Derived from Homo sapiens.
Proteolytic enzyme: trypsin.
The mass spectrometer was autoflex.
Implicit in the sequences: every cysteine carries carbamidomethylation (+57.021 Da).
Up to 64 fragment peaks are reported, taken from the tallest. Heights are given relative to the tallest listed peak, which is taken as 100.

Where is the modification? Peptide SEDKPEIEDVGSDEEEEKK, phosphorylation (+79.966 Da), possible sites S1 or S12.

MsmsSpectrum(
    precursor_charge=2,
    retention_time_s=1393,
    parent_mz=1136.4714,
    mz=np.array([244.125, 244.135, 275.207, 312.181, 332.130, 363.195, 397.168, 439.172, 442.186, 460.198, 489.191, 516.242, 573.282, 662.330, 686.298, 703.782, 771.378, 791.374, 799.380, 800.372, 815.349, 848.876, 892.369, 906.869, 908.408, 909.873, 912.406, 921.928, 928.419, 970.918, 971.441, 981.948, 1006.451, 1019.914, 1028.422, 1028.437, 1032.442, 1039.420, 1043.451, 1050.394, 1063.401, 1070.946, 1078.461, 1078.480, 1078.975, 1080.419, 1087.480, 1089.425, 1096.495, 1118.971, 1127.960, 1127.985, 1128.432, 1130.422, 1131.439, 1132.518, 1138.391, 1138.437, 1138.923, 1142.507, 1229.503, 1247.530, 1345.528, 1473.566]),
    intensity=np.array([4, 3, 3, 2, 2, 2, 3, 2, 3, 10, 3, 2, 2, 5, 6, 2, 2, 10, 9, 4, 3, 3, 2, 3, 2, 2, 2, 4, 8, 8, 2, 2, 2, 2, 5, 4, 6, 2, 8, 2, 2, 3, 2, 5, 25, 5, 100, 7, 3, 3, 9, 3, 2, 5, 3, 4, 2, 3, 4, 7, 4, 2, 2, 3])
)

S12 fits b4 at 460.198, b7 at 799.380 and b8 at 928.419; the alternative, S1, fails to. The position is S12, as in SEDKPEIEDVGS(ph)DEEEEKK.

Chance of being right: 0.99
Ion assignments: {"275.207": "y2", "442.186": "b4-18", "460.198": "b4", "662.330": "y5", "686.298": "b6", "791.374": "y6", "799.380": "b7", "906.869": "y15^2", "921.928": "y16-98^2", "928.419": "b8", "970.918": "y16^2", "1019.914": "y17-17^2", "1028.437": "y17^2", "1032.442": "y9-98", "1043.451": "b9", "1063.401": "b18^2", "1087.480": "precursor-98^2", "1127.960": "precursor-17^2", "1130.422": "y9", "1142.507": "b10", "1229.503": "y10", "1473.566": "y12"}